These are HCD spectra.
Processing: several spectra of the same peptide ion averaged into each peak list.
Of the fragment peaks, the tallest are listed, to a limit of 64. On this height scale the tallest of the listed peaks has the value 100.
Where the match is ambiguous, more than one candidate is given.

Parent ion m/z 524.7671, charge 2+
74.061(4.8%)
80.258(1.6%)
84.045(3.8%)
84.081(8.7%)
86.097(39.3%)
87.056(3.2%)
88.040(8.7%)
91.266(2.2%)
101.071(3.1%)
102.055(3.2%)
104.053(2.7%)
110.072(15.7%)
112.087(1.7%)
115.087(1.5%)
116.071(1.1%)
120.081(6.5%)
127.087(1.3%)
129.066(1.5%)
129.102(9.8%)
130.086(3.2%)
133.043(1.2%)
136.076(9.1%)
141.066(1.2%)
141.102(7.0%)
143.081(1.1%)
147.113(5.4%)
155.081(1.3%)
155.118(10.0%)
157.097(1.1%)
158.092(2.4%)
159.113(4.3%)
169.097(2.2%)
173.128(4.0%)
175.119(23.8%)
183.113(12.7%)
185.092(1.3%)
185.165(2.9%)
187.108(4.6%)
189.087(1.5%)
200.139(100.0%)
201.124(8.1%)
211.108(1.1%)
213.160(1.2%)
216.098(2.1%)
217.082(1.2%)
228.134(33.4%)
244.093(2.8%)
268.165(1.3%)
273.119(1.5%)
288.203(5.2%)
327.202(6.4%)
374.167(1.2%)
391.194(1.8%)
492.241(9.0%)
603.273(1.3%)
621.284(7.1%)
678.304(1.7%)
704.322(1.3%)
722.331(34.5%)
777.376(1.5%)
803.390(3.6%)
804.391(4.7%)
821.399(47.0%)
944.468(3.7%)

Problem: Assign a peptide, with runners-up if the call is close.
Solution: NIVTETTDR, probability 0.99

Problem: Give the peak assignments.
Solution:
ion	m/z
immonium T	74.061
immonium E-H2O	84.045
immonium L/I	86.097
a1	87.056
immonium D	88.040
immonium E	102.055
immonium R-NH3	112.087
y1-NH3	158.092
int VT-CO	173.128
y1	175.119
int VT-H2O	183.113
int IV-CO	185.165
int TD-CO	189.087
a2	200.139
int VT	201.124
b2-NH3	211.108
int IV	213.160
int TD	217.082
b2	228.134
y2-NH3	273.119
b3	327.202
y3-NH3	374.167
y3	391.194
y4	492.241
y5-H2O	603.273
y5	621.284
y6-H2O	704.322
y6	722.331
y7-H2O	803.390
y7	821.399

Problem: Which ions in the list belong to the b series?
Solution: b2 and b3.

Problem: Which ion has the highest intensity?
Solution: The peak at m/z 200.139 is the ion a2, which here means the first 2 residues (NI), charge 1+, minus CO.

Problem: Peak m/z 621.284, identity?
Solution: The annotation at m/z 621.284 is y5, which stands for the last 5 residues (ETTDR), charge 1+.